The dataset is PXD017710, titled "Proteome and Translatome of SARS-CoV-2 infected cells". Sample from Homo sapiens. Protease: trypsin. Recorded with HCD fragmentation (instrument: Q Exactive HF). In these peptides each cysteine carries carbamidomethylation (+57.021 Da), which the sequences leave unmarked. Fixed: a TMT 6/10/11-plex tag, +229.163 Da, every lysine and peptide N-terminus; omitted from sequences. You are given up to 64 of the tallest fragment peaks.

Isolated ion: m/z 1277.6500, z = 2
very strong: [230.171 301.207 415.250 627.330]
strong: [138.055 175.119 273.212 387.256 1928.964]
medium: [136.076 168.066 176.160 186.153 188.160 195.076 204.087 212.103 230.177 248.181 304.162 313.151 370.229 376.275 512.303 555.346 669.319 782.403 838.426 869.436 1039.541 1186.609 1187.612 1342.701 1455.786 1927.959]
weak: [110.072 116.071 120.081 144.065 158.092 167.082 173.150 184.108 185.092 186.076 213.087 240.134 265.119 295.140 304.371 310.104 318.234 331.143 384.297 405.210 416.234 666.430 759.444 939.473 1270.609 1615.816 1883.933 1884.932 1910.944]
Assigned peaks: 175.119 -> y1 +R, 304.162 -> y2 +E, 405.210 -> y3 +T, 669.319 -> y5 +YT, 782.403 -> y6 +L, 869.436 -> y7 +S, 1039.541 -> y9 +GL, 1186.609 -> y10 +F, 1342.701 -> y12 +GV, 1455.786 -> y13 +L, 1615.816 -> y14 +C, 1927.959 -> y17 +PNT, 301.207 -> b1 +A, 415.250 -> b2 +N, 512.303 -> b3 +P, 627.330 -> b4 +D, 838.426 -> b6 +PN, 939.473 -> b7 +T, 158.092 -> y1-NH3, 1910.944 -> y17-NH3, 273.212 -> a1, 387.256 -> a2, 184.108 -> internal-NP-CO, 185.092 -> internal-PD-CO, 212.103 -> internal-NP, 213.087 -> internal-PD, 265.119 -> internal-YT, 295.140 -> internal-PNT-H2O, 313.151 -> internal-PNT, 331.143 -> internal-CLG, 120.081 -> imm F, 136.076 -> imm Y, 230.171 -> intact tag, 1187.612 -> y10 isotope, 1928.964 -> y17 isotope
Ranking:
  ANPDPNTCLGVFGLSLYTTER [99%]
Modified residues: only the fixed ones | Elemental formula: C109[13C]4H177N28[15N]O36S | Error: +4.6 ppm | Backbone bonds with an ion: 16 of 20 | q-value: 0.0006 | Protein: Transformer-2 protein homolog alpha (TRA2A, Q13595) | Location: 113-133 | Organism: Homo sapiens | Measured neutral mass: 2553.285 Da